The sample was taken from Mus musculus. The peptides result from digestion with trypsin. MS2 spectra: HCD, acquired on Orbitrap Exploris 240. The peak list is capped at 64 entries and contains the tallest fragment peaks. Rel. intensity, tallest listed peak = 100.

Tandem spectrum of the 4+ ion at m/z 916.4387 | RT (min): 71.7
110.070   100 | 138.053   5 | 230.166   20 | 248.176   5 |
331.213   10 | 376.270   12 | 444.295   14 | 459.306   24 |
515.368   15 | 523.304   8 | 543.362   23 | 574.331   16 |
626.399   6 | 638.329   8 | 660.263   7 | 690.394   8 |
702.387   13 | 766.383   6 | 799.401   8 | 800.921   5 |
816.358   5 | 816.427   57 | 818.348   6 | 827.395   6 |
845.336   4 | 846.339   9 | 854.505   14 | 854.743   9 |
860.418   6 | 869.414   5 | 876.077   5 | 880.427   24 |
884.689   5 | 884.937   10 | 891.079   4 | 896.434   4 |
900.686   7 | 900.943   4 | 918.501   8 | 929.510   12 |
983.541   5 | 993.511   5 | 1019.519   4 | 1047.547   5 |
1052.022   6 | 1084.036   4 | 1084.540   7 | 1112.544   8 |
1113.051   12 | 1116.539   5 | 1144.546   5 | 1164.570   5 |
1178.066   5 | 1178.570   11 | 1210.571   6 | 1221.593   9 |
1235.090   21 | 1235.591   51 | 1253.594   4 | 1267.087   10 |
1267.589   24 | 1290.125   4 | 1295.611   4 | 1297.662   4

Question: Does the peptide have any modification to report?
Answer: Yes, the following: a TMT 6/10/11-plex tag on the N-terminus, oxidation on M4, oxidation on M26 and a TMT 6/10/11-plex tag on K27.

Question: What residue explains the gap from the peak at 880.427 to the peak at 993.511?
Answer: The gap comes to 113.084. The residue that fits is leucine or isoleucine (L/I), residue mass 113.084.

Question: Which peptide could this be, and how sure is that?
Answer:
1. (tmt)-TLVM(ox)LDEQGEQLDRVEEGMNHINQDM(ox)K(tmt): 0.99

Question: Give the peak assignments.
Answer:
110.07 → imm H
816.43 → y5-CH4SO+
880.43 → y5+
1267.59 → b20++ isotope
459.31 → y2-CH4SO+
543.36 → b3+
230.17 → cleaved tag
574.33 → y3-CH4SO+
515.37 → a3+
444.30 → b2+
854.51 → b6-CH4SO+
702.39 → y4-CH4SO+
376.27 → y1+
929.51 → y6-CH4SO+
1267.09 → b20++
331.21 → b1+
690.39 → b4+
523.30 → y2+
638.33 → y3+
918.50 → b6+
766.38 → y4+
626.40 → b4-CH4SO+
1144.55 → b18++
993.51 → y6+
1047.55 → b7+
983.54 → b7-CH4SO+
1297.66 → b10-CH4SO+